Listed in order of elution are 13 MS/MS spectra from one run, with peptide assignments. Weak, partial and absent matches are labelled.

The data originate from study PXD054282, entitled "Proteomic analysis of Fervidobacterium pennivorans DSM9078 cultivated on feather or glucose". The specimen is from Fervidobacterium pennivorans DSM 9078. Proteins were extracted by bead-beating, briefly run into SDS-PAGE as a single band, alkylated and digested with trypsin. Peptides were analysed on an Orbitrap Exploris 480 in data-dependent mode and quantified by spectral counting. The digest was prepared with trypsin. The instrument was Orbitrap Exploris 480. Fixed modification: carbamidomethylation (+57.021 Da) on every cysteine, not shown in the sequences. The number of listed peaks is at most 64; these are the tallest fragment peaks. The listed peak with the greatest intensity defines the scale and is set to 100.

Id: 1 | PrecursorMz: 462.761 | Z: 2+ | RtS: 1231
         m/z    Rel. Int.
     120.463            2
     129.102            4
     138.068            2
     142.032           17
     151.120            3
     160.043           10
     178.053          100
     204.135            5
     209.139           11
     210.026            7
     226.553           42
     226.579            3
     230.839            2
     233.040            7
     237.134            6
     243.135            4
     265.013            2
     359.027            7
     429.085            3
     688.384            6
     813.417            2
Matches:
#1 HVIEIEGK [high]
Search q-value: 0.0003
Ion assignments: {"129.102": "y1-H2O", "204.135": "y2", "209.139": "a2", "237.134": "b2", "688.384": "y6"}

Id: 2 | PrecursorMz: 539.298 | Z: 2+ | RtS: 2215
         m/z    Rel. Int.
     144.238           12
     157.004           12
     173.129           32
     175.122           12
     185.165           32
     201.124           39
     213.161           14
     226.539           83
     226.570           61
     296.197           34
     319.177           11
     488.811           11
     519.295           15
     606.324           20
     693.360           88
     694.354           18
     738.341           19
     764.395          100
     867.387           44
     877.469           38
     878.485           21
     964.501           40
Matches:
#1 ISIASSSIGSR [very high]
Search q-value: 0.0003
Ion assignments: {"173.129": "a2", "175.122": "y1", "201.124": "b2", "296.197": "b3-H2O", "319.177": "y3", "519.295": "y5", "606.324": "y6", "693.360": "y7", "764.395": "y8", "877.469": "y9", "964.501": "y10"}

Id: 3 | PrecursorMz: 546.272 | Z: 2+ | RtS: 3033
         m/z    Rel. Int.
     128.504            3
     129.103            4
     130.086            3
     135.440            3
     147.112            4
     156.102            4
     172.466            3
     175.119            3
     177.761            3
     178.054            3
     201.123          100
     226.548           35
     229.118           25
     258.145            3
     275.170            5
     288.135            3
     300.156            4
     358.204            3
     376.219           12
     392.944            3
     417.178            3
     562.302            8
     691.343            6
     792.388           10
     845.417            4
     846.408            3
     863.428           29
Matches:
#1 DIATEWTQK [very high]
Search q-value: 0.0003
Ion assignments: {"129.103": "y1-H2O", "130.086": "y1-NH3", "147.112": "y1", "201.123": "a2", "229.118": "b2", "258.145": "y2-NH3", "275.170": "y2", "288.135": "int WT", "300.156": "b3", "358.204": "y3-H2O", "376.219": "y3", "417.178": "int TEW", "562.302": "y4", "691.343": "y5", "792.388": "y6", "845.417": "y7-H2O", "846.408": "y7-NH3", "863.428": "y7"}

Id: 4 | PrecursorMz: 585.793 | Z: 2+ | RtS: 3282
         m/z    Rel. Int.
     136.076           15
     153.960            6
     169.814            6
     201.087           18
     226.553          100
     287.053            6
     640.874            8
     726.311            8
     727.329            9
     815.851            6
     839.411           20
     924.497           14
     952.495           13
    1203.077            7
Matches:
#1 YAYRGDLLEA [high]
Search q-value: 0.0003
Ion assignments: {"136.076": "imm Y", "201.087": "y2-H2O", "726.311": "b6", "839.411": "b7", "924.497": "a8", "952.495": "b8"}

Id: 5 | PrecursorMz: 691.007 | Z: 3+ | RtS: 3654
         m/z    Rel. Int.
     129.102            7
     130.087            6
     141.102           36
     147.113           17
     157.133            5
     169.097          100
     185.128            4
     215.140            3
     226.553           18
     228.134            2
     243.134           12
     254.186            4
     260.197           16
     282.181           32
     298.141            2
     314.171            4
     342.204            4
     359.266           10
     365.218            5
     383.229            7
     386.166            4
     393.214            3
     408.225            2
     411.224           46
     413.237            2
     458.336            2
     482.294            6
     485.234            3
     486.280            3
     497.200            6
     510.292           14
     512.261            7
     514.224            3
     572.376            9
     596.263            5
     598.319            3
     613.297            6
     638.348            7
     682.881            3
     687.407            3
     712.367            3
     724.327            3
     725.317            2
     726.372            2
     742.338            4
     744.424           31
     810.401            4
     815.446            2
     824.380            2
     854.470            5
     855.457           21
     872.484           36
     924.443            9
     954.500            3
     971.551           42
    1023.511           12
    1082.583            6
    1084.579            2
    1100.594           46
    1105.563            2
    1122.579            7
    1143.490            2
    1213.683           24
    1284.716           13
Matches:
#1 [Gln->pyro-Glu]-QYGGVHENFAGIPHYTVAK [low]
Ion assignments: {"129.102": "y1-H2O", "130.087": "y1-NH3", "147.113": "y1", "408.225": "y7²⁺", "815.446": "y7", "1143.490": "b11"}

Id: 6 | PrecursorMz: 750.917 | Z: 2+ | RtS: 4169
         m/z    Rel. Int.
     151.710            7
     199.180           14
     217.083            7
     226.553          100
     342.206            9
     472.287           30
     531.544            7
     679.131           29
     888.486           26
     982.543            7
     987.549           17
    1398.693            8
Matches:
#1 LLDTAVSTLDPTVR [high]
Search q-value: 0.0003
Ion assignments: {"199.180": "a2", "342.206": "b3", "472.287": "y4", "888.486": "y8", "987.549": "y9"}

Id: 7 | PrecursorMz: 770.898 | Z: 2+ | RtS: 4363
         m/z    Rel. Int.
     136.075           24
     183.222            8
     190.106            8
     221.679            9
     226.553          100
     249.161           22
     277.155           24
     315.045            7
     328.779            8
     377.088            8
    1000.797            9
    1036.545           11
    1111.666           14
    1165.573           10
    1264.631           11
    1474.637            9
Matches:
#1 YLVENYQELIEK [high]
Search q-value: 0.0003
Ion assignments: {"136.075": "imm Y", "249.161": "a2", "277.155": "b2", "1036.545": "y8", "1165.573": "y9", "1264.631": "y10"}

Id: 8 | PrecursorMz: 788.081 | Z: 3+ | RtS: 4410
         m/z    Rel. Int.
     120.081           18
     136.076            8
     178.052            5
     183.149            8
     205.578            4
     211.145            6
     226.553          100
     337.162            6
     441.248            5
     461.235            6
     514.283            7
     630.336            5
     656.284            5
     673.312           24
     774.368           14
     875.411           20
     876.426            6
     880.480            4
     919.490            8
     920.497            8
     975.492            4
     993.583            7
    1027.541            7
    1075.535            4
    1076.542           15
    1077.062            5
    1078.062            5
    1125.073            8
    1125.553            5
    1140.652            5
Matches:
#1 IPLESRPTVFFTVTTPDENAK [high]
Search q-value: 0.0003
Ion assignments: {"120.081": "imm F", "183.149": "a2", "211.145": "b2", "337.162": "y6²⁺", "461.235": "y4", "656.284": "y6-NH3", "673.312": "y6", "774.368": "y7", "875.411": "y8", "993.583": "b9", "1075.535": "y10", "1076.542": "y19²⁺", "1125.073": "y20²⁺", "1140.652": "b10"}

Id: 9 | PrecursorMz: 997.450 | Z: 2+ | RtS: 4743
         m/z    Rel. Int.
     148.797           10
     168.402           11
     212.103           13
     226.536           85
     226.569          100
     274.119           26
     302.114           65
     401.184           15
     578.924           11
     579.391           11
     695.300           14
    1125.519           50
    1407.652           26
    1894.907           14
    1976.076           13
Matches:
#1 DWVADPNAPAYVDDGFGGK [high]
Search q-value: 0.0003
Ion assignments: {"212.103": "int PN", "274.119": "a2", "302.114": "b2", "401.184": "b3", "695.300": "y7", "1125.519": "y11", "1407.652": "y14"}

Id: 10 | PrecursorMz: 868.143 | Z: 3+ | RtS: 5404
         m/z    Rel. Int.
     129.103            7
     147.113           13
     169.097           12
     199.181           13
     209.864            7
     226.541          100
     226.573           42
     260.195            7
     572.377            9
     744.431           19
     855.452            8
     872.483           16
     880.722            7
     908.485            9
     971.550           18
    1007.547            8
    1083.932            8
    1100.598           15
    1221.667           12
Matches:
#1 LIDFYKQVVDPAIEVQGDNVVIK [high]
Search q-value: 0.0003
Ion assignments: {"129.103": "y1-H2O", "147.113": "y1", "169.097": "int PA", "199.181": "a2", "260.195": "y2", "572.377": "y5", "744.431": "y7", "855.452": "y8-NH3", "872.483": "y8", "908.485": "b7", "971.550": "y9", "1007.547": "b8", "1100.598": "y10", "1221.667": "b10"}

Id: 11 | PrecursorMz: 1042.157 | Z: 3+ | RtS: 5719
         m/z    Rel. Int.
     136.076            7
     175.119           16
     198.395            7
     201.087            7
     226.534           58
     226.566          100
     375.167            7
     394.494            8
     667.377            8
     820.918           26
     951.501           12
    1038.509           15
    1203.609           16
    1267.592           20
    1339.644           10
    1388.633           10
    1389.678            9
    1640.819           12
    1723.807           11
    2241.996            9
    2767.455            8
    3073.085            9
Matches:
#1 AENSYYAYVGGLIGDVNADNSSTNTM[Oxidation]IIR [low]
Ion assignments: {"136.076": "imm Y", "175.119": "y1", "201.087": "b2", "951.501": "y8", "1038.509": "y9", "1267.592": "y11", "1723.807": "y16"}

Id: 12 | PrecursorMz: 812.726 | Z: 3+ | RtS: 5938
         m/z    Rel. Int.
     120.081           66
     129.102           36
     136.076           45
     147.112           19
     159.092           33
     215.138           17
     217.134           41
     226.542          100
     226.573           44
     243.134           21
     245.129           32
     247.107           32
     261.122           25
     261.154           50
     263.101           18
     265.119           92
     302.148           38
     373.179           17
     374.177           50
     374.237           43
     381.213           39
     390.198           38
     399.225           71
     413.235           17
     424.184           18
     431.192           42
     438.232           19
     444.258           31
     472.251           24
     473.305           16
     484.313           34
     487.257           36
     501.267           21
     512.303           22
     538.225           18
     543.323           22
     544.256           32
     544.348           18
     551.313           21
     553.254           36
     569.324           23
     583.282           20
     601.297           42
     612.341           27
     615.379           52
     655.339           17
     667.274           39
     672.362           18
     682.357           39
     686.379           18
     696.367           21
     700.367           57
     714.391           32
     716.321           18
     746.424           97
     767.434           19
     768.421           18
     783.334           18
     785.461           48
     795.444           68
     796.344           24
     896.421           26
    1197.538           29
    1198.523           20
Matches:
#1 EYSGINHLWDFDNVMAAVLNK [high]
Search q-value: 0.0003
Ion assignments: {"120.081": "imm F", "129.102": "y1-H2O", "136.076": "imm Y", "147.112": "y1", "159.092": "imm W", "261.154": "y2", "265.119": "a2", "374.237": "y3", "473.305": "y4", "544.348": "y5", "615.379": "y6", "746.424": "y7", "783.334": "b7-H2O", "796.344": "b13²⁺", "896.421": "b8-H2O", "1197.538": "b10-H2O", "1198.523": "b10-NH3"}

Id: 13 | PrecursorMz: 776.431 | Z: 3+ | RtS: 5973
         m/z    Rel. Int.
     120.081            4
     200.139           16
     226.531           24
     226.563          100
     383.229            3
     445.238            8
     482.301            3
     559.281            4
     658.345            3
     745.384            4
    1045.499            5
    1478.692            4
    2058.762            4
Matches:
#1 NLPTLAVTVLLFNWSVNPNSK [high]
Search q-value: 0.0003
Ion assignments: {"120.081": "imm F", "200.139": "a2", "383.229": "int PTLA", "445.238": "y4", "559.281": "y5", "658.345": "y6", "745.384": "y7", "1045.499": "y9"}